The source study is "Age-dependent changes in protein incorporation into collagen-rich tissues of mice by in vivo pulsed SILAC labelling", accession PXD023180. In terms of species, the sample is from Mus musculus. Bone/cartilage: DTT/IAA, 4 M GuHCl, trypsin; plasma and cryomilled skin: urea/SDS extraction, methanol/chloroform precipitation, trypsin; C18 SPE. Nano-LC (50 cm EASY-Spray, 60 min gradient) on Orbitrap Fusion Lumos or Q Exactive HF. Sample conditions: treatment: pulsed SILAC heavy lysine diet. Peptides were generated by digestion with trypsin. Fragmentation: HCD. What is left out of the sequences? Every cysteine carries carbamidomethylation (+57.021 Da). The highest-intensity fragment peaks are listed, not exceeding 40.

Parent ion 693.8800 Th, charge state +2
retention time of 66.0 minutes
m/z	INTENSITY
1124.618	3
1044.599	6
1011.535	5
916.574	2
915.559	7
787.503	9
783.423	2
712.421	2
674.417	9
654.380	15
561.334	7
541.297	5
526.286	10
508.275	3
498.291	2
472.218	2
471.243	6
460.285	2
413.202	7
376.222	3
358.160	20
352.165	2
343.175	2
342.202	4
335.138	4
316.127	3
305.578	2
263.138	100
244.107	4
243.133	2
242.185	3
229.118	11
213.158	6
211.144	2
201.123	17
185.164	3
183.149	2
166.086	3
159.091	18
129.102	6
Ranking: {"DIEIKPSVELPF": 0.99}
Chemical formula: C65H103N13O20; Monoisotopic mass: 1385.7442 Da; Precursor mass error: +0.9 ppm; Intensity explained: 63%; Protein match: Titin (Ttn, A2ASS6); Organism: Mus musculus; Observed mass: 1385.745 Da
Fragment assignments: 166.086 is y1; 263.138 is y2; 376.222 is y3; 229.118 is b2; 358.160 is b3; 471.243 is b4; 783.423 is b7; 1011.535 is b9; 1124.618 is b10; 201.123 is a2; 183.149 is int. LP-CO; 211.144 is int. LP; 242.185 is int. IK; 243.133 is int. IE; 342.202 is int. VEL; 413.202 is int. PSVE; 526.286 is int. PSVEL